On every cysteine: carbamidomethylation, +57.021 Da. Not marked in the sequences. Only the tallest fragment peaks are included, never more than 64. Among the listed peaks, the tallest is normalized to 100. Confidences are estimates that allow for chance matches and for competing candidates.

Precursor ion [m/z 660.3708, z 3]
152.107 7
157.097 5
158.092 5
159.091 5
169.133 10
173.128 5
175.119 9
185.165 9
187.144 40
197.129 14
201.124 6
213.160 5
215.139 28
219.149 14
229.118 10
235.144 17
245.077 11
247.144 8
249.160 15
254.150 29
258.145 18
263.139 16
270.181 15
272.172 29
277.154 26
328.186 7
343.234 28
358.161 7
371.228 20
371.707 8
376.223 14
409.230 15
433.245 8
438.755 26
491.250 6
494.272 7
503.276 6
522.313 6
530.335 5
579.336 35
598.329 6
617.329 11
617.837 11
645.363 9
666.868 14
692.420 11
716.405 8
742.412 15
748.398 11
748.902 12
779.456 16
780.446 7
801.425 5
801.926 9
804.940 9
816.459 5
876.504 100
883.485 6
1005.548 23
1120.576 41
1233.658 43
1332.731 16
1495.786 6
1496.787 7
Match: LTGVLYVLDEPSIGLHPR 0.99
Modifications: none
Share of listed intensity explained: 85%
Neutral mass: 1978.091 Da
Order not fixed by the main ion series: L1-T2, G3-V4
Labelled peaks:
mz,ion
175.119,y1 +R
272.172,y2 +P
409.230,y3 +H
522.313,y4 +L
579.336,y5 +G
692.420,y6 +I
779.456,y7 +S
876.504,y8 +P
438.755,y8(2+)
1005.548,y9 +E
503.276,y9(2+)
1120.576,y10 +D
1233.658,y11 +L
617.329,y11(2+)
1332.731,y12 +V
666.868,y12(2+)
1495.786,y13 +Y
748.398,y13(2+)
804.940,y14(2+) +L
215.139,b2 +LT
371.228,b4 +GV
158.092,y1-NH3
494.272,y9-H2O(2+)
197.129,b2-H2O
254.150,b3-H2O
187.144,a2
343.234,a4
157.097,int(GV)
173.128,int(SI-CO)
185.165,int(VL-CO)
201.124,int(SI)
213.160,int(VL)
229.118,int(LD)
235.144,int(YV-CO)
245.077,int(DE)
249.160,int(LY-CO)
258.145,int(TGV)
263.139,int(YV)
270.181,int(GVL)
277.154,int(LY)
328.186,int(VLD)
358.161,int(LDE)
376.223,int(VLY)
433.245,int(GVLY)
491.250,int(YVLD)
748.902,y13(2+)+i
1496.787,y13+i

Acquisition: Taxon: Aquifex aeolicus. Sample conditions: strain: VF5; material: cells; medium: SME mineral medium with H2/CO2 and thiosulfate; time: late exponential phase; extract: soluble fraction. Protein cleavage by trypsin. MS2 spectra: HCD, acquired on Q Exactive.